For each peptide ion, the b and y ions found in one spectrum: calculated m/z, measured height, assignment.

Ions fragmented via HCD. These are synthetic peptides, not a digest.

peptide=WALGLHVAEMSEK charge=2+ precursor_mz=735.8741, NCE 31
147.113 = 420 (y1), 258.124 = 959 (b2), 276.155 = 180 (y2), 363.187 = 320 (y3), 371.208 = 130 (b3),
428.229 = 240 (b4), 465.721 = 410 (y8^2), 489.264 = 20 (b9^2), 494.228 = 320 (y4), 522.263 = 50 (y9^2),
541.313 = 110 (b5), 550.774 = 330 (y10^2), 598.300 = 70 (b11^2), 607.316 = 999 (y11^2), 623.271 = 200 (y5),
642.834 = 490 (y12^2), 678.372 = 240 (b6), 694.308 = 779 (y6), 777.441 = 200 (b7), 793.376 = 619 (y7),
848.478 = 90 (b8), 930.435 = 919 (y8), 977.520 = 170 (b9), 1043.519 = 160 (y9), 1100.541 = 639 (y10),
1108.561 = 80 (b10), 1195.593 = 110 (b11), 1213.625 = 430 (y11), 1284.662 = 170 (y12), 1324.635 = 90 (b12)

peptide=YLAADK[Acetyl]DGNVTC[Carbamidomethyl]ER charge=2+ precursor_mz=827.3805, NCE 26
175.119 = 140 (y1), 277.155 = 969 (b2), 304.162 = 120 (y2), 348.192 = 649 (b3), 419.229 = 150 (b4),
464.192 = 340 (y3), 534.256 = 150 (b5), 560.756 = 110 (y9^2), 565.240 = 899 (y4), 618.270 = 120 (y10^2),
653.788 = 150 (y11^2), 664.308 = 270 (y5), 689.307 = 629 (y12^2), 704.361 = 120 (b6), 745.849 = 150 (y13^2),
778.351 = 160 (y6), 819.388 = 170 (b7), 835.373 = 809 (y7), 876.410 = 20 (b8), 950.400 = 999 (y8),
990.453 = 50 (b9), 1089.521 = 130 (b10), 1120.505 = 539 (y9), 1190.569 = 40 (b11), 1235.532 = 809 (y10),
1306.569 = 729 (y11), 1377.606 = 749 (y12), 1490.690 = 10 (y13)

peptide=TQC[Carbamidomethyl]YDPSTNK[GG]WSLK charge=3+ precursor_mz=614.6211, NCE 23
147.113 = 80 (y1), 230.114 = 470 (b2), 260.197 = 30 (y2), 347.229 = 80 (y3), 390.144 = 90 (b3),
445.248 = 30 (y6^2), 495.772 = 70 (y7^2), 533.308 = 130 (y4), 539.288 = 20 (y8^2), 553.208 = 20 (b4),
587.814 = 999 (y9^2), 645.328 = 90 (y10^2), 655.278 = 20 (b10^2), 668.234 = 330 (b5), 726.859 = 130 (y11^2),
775.446 = 60 (y5), 806.875 = 939 (y12^2), 852.319 = 30 (b7), 870.904 = 20 (y13^2), 889.489 = 100 (y6),
990.537 = 70 (y7), 1077.569 = 40 (y8), 1174.621 = 110 (y9), 1289.648 = 40 (y10)

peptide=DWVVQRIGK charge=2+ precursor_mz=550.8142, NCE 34
147.113 = 110 (y1), 204.134 = 90 (y2), 302.114 = 949 (b2), 317.218 = 40 (y3), 350.727 = 40 (y6^2),
392.709 = 10 (b6^2), 400.261 = 180 (y7^2), 401.182 = 190 (b3), 473.319 = 90 (y4), 493.301 = 100 (y8^2),
500.250 = 20 (b4), 601.378 = 390 (y5), 700.446 = 999 (y6), 784.410 = 60 (b6), 799.515 = 789 (y7),
897.494 = 20 (b7), 954.516 = 30 (b8)

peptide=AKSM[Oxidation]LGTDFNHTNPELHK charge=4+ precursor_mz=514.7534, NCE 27
147.113 = 366 (y1), 200.139 = 300 (b2), 274.149 = 100 (b5^2), 284.172 = 166 (y2), 302.660 = 100 (b6^2),
312.179 = 333 (y5^2), 353.184 = 67 (b7^2), 397.256 = 266 (y3), 410.697 = 100 (b8^2), 412.876 = 100 (y10^3),
419.725 = 100 (y7^2), 434.207 = 533 (b4), 484.900 = 100 (y12^3), 488.254 = 200 (y8^2), 545.275 = 400 (y9^2),
547.291 = 133 (b5), 618.810 = 566 (y10^2), 619.625 = 166 (y16^3), 623.351 = 300 (y5), 637.300 = 133 (b17^3),
662.323 = 166 (y17^3), 676.323 = 999 (y11^2), 705.360 = 100 (b7), 717.328 = 200 (b13^2), 726.847 = 733 (y12^2),
737.394 = 166 (y6), 755.358 = 799 (y13^2), 811.900 = 133 (y14^2), 838.442 = 133 (y7)

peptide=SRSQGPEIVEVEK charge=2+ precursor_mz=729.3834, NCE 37
147.113 = 310 (y1), 244.140 = 30 (b2), 276.155 = 270 (y2), 307.156 = 10 (b6^2), 331.172 = 40 (b3),
371.678 = 110 (b7^2), 375.224 = 200 (y3), 428.220 = 250 (b8^2), 459.231 = 60 (b4), 477.754 = 90 (b9^2),
504.266 = 120 (y4), 516.253 = 80 (b5), 542.275 = 60 (b10^2), 603.335 = 60 (y5), 613.305 = 10 (b6),
716.419 = 10 (y6), 742.348 = 749 (b7), 855.432 = 619 (b8), 954.500 = 350 (b9), 999.536 = 20 (y9),
1083.543 = 999 (b10), 1182.611 = 170 (b11), 1311.654 = 180 (b12)

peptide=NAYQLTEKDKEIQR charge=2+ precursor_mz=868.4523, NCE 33
175.119 = 280 (y1), 186.087 = 609 (b2), 303.178 = 130 (y2), 349.151 = 809 (b3), 416.262 = 270 (y3),
458.764 = 30 (y7^2), 477.209 = 310 (b4), 523.285 = 20 (y8^2), 545.304 = 190 (y4), 573.809 = 110 (y9^2),
590.293 = 140 (b5), 630.351 = 180 (y10^2), 673.399 = 689 (y5), 691.341 = 60 (b6), 694.381 = 220 (y11^2),
775.912 = 639 (y12^2), 781.396 = 30 (b13^2), 788.426 = 430 (y6), 811.431 = 160 (y13^2), 820.384 = 40 (b7),
916.521 = 500 (y7), 1045.564 = 420 (y8), 1063.505 = 120 (b9), 1146.611 = 999 (y9), 1191.600 = 20 (b10),
1259.695 = 619 (y10), 1320.643 = 40 (b11), 1387.754 = 310 (y11), 1433.727 = 20 (b12), 1550.817 = 100 (y12),
1561.786 = 30 (b13)

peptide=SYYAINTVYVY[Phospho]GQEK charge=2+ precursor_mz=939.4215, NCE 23
251.103 = 80 (b2), 414.166 = 340 (b3), 461.235 = 120 (y4), 485.203 = 819 (b4), 598.287 = 240 (b5),
704.265 = 320 (y5), 803.333 = 200 (y6), 813.378 = 70 (b7), 814.374 = 80 (y13^2), 966.397 = 999 (y7),
1065.465 = 450 (y8), 1166.513 = 280 (y9), 1280.556 = 869 (y10), 1393.640 = 330 (y11)

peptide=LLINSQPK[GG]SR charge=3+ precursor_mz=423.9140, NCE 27
175.119 = 20 (y1), 227.175 = 230 (b2), 262.151 = 90 (y2), 301.174 = 220 (y4^2), 340.259 = 30 (b3),
408.720 = 40 (y6^2), 454.302 = 40 (b4), 465.741 = 50 (y7^2), 504.289 = 60 (y3), 522.283 = 70 (y8^2),
541.334 = 50 (b5), 578.825 = 30 (y9^2), 601.342 = 999 (y4), 729.400 = 60 (y5), 816.432 = 190 (y6),
930.475 = 130 (y7)

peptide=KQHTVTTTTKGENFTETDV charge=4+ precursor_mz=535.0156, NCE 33
118.086 = 999 (y1), 233.113 = 531 (y2), 248.137 = 43 (b4^2), 257.161 = 64 (b2), 297.672 = 191 (b5^2),
334.161 = 43 (y3), 348.195 = 170 (b6^2), 376.212 = 43 (b10^3), 394.220 = 106 (b3), 398.719 = 85 (b7^2),
449.243 = 43 (b8^2), 476.248 = 128 (b13^3), 495.267 = 85 (b4), 499.767 = 64 (b9^2), 525.271 = 43 (b14^3),
558.953 = 64 (b15^3), 594.336 = 191 (b5), 656.846 = 64 (b12^2), 695.383 = 85 (b6), 713.868 = 340 (b13^2),
787.402 = 340 (b14^2), 796.431 = 43 (b7), 837.926 = 170 (b15^2), 902.447 = 85 (b16^2), 998.527 = 43 (b9)

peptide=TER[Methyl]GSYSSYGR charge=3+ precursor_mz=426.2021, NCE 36
175.119 = 450 (y1), 198.106 = 20 (y3^2), 231.098 = 50 (b2), 232.140 = 519 (y2), 241.622 = 20 (y4^2),
395.204 = 739 (y3), 401.214 = 70 (b3), 458.236 = 70 (b4), 482.236 = 999 (y4), 523.754 = 70 (y9^2),
545.268 = 470 (b5), 569.268 = 899 (y5), 588.276 = 110 (y10^2), 708.331 = 180 (b6), 732.331 = 60 (y6),
795.363 = 30 (b7)

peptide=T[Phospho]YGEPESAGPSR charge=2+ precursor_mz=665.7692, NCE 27
175.119 = 10 (y1), 345.085 = 50 (b2), 359.204 = 20 (y3), 400.698 = 120 (y8^2), 402.106 = 10 (b3),
416.225 = 100 (y4), 465.220 = 50 (y9^2), 487.262 = 50 (y5), 531.149 = 20 (b4), 574.294 = 60 (y6),
575.262 = 30 (y11^2), 703.337 = 20 (y7), 800.390 = 999 (y8), 929.432 = 380 (y9), 986.454 = 220 (y10),
1149.517 = 80 (y11)